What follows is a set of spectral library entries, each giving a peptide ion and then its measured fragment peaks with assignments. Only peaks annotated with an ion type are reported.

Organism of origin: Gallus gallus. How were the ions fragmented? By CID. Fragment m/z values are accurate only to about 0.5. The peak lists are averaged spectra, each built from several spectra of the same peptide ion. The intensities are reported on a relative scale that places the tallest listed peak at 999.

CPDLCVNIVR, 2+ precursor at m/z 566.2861
175.10 = 40 y1+ / 201.10 = 50 b2+ / 274.30 = 116 y2+ / 316.20 = 229 b3+ / 387.40 = 69 y3+ / 401.20 = 149 a4+
429.20 = 265 b4+ / 430.20 = 47 b4+ isotope / 501.40 = 325 y4+ / 502.40 = 128 y4+ isotope / 514.80 = 153 y9++ / 532.20 = 184 b5+
533.30 = 45 b5+ isotope / 557.50 = 278 precursor-H2O++ / 600.40 = 601 y5+ / 601.40 = 207 y5+ isotope / 631.20 = 113 b6+ / 632.30 = 35 b6+ isotope
703.40 = 999 y6+ / 704.50 = 270 y6+ isotope / 816.50 = 177 y7+ / 817.60 = 63 y7+ isotope / 841.30 = 45 b8-NH3+ / 858.30 = 67 b8+
931.50 = 155 y8+ / 932.50 = 60 y8+ isotope / 957.30 = 72 b9+ / 958.40 = 34 b9+ isotope
ID confidence: 0.99

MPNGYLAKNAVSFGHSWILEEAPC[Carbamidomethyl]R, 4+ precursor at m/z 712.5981
432.30 = 705 y3+ / 433.40 = 69 y3+ isotope / 503.40 = 326 y4+ / 621.30 = 89 b17+++ / 632.40 = 401 y5+ / 633.40 = 59 y5+ isotope
696.50 = 234 b19+++ / 739.60 = 347 b20+++ / 761.40 = 314 y6+ / 762.60 = 110 y6+ isotope / 782.60 = 566 b21+++ / 806.40 = 999 b22+++
845.10 = 106 y14++ / 874.30 = 243 y7+ / 894.50 = 78 y15++ / 906.40 = 185 y24+++ / 931.10 = 190 b17++ / 987.80 = 979 b18++ or y8+
1044.00 = 445 b19++ / 1108.80 = 218 b20++ / 1173.40 = 123 b21++ / 1208.60 = 101 b22++
ID confidence: 0.99

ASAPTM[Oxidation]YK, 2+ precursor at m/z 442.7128
131.10 = 47 a2+ / 159.00 = 140 b2+ / 230.10 = 256 b3+ / 328.40 = 466 y5++ / 363.90 = 601 y6++ / 433.70 = 83 precursor-H2O++
558.40 = 24 y4+ / 655.40 = 999 y5+ / 656.50 = 231 y5+ isotope / 726.50 = 259 y6+ / 727.50 = 70 y6+ isotope / 738.40 = 31 b7+
ID confidence: 0.99